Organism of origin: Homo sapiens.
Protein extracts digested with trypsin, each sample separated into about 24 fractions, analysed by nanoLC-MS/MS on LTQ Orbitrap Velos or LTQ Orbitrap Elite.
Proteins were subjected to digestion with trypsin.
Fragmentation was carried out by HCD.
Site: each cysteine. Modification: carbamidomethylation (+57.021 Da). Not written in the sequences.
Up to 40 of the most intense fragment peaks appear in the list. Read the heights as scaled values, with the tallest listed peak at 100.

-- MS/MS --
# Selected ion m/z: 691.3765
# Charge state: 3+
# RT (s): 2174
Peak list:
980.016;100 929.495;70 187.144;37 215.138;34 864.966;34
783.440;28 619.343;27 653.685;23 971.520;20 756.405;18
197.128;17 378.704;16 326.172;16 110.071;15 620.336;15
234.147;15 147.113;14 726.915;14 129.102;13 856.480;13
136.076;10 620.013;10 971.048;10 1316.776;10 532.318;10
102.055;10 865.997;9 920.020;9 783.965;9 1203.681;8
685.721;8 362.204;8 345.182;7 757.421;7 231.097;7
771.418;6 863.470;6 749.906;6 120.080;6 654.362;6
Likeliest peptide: ITEYLERVQALHSAVQSK, very high
PTMs: none
Calculated mass: 2071.1062 Da
Precursor error: +0.7 ppm
Protein match: Calpain-7 (CAPN7, Q9Y6W3)
Location: 57-74
Observed mass: 2071.108 Da
Fragment assignments:
102.055 immonium E
110.071 immonium H
129.102 y1-H2O
136.076 immonium Y
147.113 y1
187.144 a2
197.128 b2-H2O
215.138 b2
231.097 internal TE
234.147 y2
326.172 b3-H2O
345.182 y3-NH3
362.204 y3
378.704 y7^2+
532.318 y5
619.343 y6
620.336 b5
653.685 y17^3+
756.405 y7
783.440 y14^2+
864.966 y15^2+
929.495 y16^2+
971.520 y17-NH3^2+
980.016 y17^2+